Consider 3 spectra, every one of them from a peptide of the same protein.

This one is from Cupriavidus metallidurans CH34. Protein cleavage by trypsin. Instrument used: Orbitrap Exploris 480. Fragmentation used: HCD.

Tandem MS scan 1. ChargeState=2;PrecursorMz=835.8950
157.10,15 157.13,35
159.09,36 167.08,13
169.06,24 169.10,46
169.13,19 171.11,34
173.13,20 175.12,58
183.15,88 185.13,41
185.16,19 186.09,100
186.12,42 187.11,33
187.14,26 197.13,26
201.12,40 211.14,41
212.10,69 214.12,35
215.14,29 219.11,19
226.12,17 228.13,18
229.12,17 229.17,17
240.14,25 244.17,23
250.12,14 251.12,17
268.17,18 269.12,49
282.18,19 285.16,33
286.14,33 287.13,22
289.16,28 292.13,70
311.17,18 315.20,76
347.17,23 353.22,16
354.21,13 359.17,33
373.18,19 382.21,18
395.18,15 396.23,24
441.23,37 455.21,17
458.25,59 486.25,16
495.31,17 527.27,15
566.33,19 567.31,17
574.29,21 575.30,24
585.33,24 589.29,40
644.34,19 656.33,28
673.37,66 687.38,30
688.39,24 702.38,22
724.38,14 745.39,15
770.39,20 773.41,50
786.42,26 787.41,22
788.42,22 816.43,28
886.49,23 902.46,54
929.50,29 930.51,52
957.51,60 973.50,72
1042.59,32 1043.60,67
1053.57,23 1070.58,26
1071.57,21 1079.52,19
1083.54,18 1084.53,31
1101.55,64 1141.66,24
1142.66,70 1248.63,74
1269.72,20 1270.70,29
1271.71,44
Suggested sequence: AGYMFQAEALMPWR
Confidence in the match: 99%
Other contenders: none
Peak labels:
y1	175.12
y3	458.25
y4	589.29
y5	702.38
y6	773.41
y7	902.46
y8	973.50
y9	1101.55
y10	1248.63
b3	292.13
y3-NH3	441.23
y9-H2O	1083.54
y9-NH3	1084.53
internal FQA	347.17
immonium W	159.09

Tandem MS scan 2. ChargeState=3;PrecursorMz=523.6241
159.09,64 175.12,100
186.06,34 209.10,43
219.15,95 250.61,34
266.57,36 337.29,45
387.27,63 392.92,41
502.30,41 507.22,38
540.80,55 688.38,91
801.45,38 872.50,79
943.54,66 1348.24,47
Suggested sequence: FVELHAAIWDVLR
Confidence in the match: 99%
Other contenders: none
Peak labels:
y1	175.12
y3	387.27
y4	502.30
y5	688.38
y6	801.45
y7	872.50
y8	943.54
y9^2	540.80
a2	219.15
internal HA	209.10
immonium W	159.09

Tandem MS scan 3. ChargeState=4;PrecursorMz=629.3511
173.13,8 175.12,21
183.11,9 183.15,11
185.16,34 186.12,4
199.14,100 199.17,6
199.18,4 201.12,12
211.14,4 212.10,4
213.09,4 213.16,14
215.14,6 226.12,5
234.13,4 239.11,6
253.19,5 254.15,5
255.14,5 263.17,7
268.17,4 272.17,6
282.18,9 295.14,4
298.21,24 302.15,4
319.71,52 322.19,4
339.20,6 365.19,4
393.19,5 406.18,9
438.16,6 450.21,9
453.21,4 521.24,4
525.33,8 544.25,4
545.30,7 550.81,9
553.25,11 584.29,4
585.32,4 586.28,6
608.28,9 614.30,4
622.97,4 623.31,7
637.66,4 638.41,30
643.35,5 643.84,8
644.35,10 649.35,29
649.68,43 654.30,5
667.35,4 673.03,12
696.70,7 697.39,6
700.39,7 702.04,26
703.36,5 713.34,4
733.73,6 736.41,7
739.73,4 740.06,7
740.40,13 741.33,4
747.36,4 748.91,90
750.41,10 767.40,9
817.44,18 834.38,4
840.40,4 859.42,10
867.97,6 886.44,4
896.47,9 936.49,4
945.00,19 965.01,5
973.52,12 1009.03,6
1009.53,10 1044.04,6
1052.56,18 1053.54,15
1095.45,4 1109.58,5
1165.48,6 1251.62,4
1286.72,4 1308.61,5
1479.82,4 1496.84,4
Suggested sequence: VVVLSAGPGTHPIGEFSIDLPRPR
Confidence in the match: 99%
Other contenders: none
Peak labels:
y1	175.12
y2	272.17
y4	525.33
y4^2	263.17
y5	638.41
y5^2	319.71
y9^2	550.81
y11^2	643.84
y12^2	700.39
y13^2	748.91
y14^2	817.44
y14^3	545.30
y15^2	867.97
y16^2	896.47
y17^2	945.00
y18^2	973.52
y18^3	649.35
y19^2	1009.03
y19^3	673.03
y20^2	1052.56
y20^3	702.04
y21^3	739.73
b2	199.14
b3	298.21
y2-NH3	255.14
y6-NH3	736.41
y13-NH3^2	740.40
y17-NH3^2	936.49
y18-NH3^2	965.01
y20-NH3^2	1044.04
internal LS-CO	173.13
internal LS-H2O	183.11
internal PI-CO	183.15
internal VL-CO	185.16
internal LS	201.12
internal PI	211.14
internal GPG	212.10
internal VL	213.16
internal AGP	226.12
internal TH	239.11
internal PIG	268.17
internal PGTH	393.19
y11^2+i	644.35
y18^3+i	649.68
y21^3+i	740.06
y19^2+i	1009.53

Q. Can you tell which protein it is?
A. ABC-type transporter, ATPase component: NitT family (Rmet_2121, Q1LLH6).

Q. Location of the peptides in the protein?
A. AGYMFQAEALMPWR (83-96), VVVLSAGPGTHPIGEFSIDLPRPR (210-233), FVELHAAIWDVLR (244-256).

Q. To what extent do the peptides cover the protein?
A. Residue count: 51 covered of 270 total (19%).